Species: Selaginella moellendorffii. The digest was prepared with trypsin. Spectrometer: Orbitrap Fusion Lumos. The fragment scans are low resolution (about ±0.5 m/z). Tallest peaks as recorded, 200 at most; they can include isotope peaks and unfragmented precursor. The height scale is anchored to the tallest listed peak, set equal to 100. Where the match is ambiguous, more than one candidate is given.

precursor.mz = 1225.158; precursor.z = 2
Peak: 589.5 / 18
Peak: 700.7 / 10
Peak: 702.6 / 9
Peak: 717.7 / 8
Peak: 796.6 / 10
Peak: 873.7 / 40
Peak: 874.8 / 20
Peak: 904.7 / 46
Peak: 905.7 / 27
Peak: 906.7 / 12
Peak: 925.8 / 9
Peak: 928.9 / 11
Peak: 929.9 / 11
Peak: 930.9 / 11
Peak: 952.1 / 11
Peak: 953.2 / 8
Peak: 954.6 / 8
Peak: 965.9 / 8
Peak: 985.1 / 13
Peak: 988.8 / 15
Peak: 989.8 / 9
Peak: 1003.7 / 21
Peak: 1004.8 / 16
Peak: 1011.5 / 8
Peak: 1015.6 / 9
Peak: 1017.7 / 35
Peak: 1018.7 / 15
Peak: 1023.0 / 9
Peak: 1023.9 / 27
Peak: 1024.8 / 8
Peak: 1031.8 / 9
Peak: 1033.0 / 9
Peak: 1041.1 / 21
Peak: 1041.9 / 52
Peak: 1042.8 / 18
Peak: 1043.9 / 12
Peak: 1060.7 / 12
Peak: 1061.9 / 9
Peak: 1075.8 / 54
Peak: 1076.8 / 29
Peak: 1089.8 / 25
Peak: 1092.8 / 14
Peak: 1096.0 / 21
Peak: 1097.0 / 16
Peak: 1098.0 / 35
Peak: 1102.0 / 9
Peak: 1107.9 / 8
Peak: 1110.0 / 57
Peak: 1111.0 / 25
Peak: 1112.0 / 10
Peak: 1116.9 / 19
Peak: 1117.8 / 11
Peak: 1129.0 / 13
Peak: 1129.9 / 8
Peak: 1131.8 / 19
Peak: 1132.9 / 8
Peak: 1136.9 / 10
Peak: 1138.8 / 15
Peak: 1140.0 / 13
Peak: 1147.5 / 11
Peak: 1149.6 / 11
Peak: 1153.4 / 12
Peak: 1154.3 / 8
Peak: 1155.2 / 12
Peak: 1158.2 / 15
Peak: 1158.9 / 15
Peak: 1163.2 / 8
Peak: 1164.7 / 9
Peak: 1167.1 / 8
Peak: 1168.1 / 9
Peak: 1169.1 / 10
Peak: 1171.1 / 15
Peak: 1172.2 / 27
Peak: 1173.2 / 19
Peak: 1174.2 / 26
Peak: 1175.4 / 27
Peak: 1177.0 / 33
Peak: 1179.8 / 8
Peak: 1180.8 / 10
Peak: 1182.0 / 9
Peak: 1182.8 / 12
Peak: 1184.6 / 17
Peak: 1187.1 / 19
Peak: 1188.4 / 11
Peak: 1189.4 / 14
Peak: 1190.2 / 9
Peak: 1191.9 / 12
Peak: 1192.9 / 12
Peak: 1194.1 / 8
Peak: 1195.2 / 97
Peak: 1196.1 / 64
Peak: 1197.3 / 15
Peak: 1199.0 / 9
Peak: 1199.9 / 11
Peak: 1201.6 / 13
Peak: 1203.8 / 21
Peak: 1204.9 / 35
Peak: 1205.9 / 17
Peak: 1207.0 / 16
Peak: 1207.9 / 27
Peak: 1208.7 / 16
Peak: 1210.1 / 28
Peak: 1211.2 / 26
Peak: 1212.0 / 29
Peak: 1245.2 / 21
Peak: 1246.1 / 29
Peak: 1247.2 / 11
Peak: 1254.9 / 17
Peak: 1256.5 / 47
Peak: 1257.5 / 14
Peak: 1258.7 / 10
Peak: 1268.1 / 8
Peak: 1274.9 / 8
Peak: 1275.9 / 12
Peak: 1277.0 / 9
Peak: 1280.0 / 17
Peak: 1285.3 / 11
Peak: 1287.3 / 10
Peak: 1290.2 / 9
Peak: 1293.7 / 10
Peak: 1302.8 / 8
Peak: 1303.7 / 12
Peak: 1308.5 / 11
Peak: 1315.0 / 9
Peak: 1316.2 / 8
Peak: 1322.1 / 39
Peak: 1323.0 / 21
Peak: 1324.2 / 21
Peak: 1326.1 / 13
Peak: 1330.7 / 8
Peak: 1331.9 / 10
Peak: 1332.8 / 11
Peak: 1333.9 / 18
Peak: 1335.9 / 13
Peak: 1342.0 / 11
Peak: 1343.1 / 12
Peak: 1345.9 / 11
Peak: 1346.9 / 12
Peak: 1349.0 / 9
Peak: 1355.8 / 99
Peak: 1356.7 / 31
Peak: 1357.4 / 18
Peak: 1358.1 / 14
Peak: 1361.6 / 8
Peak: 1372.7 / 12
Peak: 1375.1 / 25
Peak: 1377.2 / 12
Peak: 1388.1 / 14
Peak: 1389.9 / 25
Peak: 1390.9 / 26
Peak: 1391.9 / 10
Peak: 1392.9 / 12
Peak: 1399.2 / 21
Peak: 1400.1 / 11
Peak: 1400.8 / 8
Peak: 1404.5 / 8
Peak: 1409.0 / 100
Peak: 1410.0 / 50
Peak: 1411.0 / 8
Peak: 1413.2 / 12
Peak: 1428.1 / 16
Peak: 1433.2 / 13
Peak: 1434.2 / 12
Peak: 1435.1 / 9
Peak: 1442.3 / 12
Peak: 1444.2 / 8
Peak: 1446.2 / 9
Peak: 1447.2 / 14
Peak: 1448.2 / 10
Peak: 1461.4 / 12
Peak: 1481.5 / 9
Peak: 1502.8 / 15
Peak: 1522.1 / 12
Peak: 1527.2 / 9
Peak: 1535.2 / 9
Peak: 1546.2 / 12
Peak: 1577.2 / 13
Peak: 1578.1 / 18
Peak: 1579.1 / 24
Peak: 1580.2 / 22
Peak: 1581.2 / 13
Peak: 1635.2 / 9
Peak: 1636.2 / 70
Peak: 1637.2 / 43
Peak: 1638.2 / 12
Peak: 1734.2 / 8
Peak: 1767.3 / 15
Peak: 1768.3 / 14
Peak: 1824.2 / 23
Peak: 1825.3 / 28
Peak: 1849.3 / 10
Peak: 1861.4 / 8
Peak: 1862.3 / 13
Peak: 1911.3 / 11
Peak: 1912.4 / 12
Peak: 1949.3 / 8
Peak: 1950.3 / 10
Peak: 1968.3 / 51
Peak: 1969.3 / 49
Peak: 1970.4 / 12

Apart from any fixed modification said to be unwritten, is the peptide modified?
None to report.

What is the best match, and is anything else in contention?
VGVLIGSGMGGLSVFSDGVQSLIEK
Confidence in the match: confident
Next best: none close

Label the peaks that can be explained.
y13 = 1409.0, y16 = 1636.2, y10 = 1075.8, b12 = 1041.9, y20 = 1968.3, y13 M+1 = 1410.0, y20 M+1 = 1969.3, y16 M+1 = 1637.2, y8 = 873.7, y12 = 1322.1, y22++ = 1098.0, y11-H2O = 1204.9, y10 M+1 = 1076.8, y18 M+1 = 1825.3, y15 = 1579.1, y18 = 1824.2, y15 M+1 = 1580.2, y12 M+1 = 1323.0, y8 M+1 = 874.8, b12 M+1 = 1042.8, y11-H2O M+1 = 1205.9, y9 = 988.8, y19 M+1 = 1912.4, y14 = 1522.1, y19 = 1911.3, y6-NH3 = 700.7, b9-H2O = 796.6, y9 M+1 = 989.8, y6 = 717.7, b16-H2O = 1444.2

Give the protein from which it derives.
3-oxoacyl-[acyl-carrier-protein] synthase (SELMODRAFT_229853, D8QQ18), residues 118 to 142.

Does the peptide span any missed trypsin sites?
Zero missed sites.